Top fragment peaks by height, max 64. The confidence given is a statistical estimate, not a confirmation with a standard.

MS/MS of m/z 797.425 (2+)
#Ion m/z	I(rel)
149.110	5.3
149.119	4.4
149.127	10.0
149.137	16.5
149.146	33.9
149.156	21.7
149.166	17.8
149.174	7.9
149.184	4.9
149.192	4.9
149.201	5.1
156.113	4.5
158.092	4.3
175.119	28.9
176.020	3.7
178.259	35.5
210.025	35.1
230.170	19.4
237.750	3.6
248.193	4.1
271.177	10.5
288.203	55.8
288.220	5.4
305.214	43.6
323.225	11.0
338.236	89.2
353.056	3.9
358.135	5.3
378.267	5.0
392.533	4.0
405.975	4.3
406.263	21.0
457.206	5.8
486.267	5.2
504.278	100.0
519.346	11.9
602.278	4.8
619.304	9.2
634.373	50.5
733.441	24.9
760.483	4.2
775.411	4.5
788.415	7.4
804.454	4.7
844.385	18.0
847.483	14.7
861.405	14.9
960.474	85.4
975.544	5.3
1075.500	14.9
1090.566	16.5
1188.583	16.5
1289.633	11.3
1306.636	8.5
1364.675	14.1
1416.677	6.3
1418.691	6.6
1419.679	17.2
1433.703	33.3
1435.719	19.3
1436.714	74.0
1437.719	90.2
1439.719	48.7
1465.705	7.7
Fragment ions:
504.28: y4
960.47: y8
288.20: y2
634.37: b3
305.21: intact tag
175.12: y1
733.44: b4
406.26: b1
844.39: y7-NH3
1090.57: b7
1188.58: y10
861.41: y7
1075.50: y9
847.48: b5
519.35: b2
271.18: y2-NH3
619.30: y5
1306.64: b9
788.42: parent-H2O^2+
457.21: DVNQ internal
358.14: NQD internal
975.54: b6
486.27: y4-H2O
378.27: a1
602.28: y5-NH3
158.09: y1-NH3
First choice: (tmtpro)-TLDVNQDSELR, 99%
Modified residues: a TMTpro tag on the N-terminus | Elemental formula: C60[13C]7H113N17[15N]2O25 | Monoisotopic mass: 1592.8331 Da | Explained intensity: 46% | Backbone bonds with an ion: 9 of 10 | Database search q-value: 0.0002 | Protein's organism: Mus musculus | Precursor neutral mass: 1592.835 Da | Order taken from the database: S8-E9

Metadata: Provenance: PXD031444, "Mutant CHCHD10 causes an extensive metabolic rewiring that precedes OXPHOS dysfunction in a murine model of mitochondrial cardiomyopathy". Species: Mus musculus. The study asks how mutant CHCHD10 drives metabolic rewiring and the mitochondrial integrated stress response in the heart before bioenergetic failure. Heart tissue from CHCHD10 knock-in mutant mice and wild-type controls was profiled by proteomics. Recorded for this sample: material: heart. Digestion enzyme: trypsin. The measurements used Orbitrap Fusion Lumos as the mass spectrometer and HCD for fragmentation.